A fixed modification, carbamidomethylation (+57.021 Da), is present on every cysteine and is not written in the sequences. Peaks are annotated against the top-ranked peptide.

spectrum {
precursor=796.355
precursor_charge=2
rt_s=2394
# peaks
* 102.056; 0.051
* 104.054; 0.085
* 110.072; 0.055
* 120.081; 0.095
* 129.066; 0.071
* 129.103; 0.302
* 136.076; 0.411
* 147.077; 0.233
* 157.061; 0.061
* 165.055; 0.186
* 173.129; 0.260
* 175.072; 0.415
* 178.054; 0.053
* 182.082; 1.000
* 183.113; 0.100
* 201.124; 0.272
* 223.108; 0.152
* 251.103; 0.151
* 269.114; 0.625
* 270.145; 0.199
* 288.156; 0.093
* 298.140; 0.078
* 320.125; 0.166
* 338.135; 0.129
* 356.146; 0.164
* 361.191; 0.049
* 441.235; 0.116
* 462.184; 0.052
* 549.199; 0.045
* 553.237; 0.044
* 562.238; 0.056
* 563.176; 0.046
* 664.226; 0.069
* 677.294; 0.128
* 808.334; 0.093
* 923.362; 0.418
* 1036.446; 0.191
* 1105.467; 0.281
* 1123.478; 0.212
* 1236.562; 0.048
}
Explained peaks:
| m/z | ion |
|---|---|
| 182.082 | y1 |
| 269.114 | y2 |
| 356.146 | y3 |
| 361.191 | b3 |
| 677.294 | b6 |
| 808.334 | b7 |
| 923.362 | b8 |
| 462.184 | b8++ |
| 1036.446 | b9 |
| 1123.478 | b10 |
| 562.238 | b10++ |
| 1236.562 | b11 |
| 251.103 | y2-H2O |
| 338.135 | y3-H2O |
| 1105.467 | b10-H2O |
| 553.237 | b10-H2O++ |
| 147.077 | internal SS-CO |
| 157.061 | internal SS-H2O |
| 173.129 | internal IS-CO |
| 175.072 | internal SS |
| 183.113 | internal IS-H2O |
| 201.124 | internal IS |
| 270.145 | internal SIS-H2O |
| 288.156 | internal SIS |
| 104.054 | imm(M) |
| 136.076 | imm(Y) |
Rank 1: KMTSNDMDISISSY [confident]
Matched intensity: 80%
Cleavages seen: 9 of 13
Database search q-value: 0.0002
Observed mass: 1590.695 Da

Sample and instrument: Sample source (organism): Macrostomum lignano. Experimental condition: strain: DV1; material: tail tissue; extract: deglycosylated. For digestion, Lys-N was used. The spectra come from Q Exactive, and fragmentation was by HCD.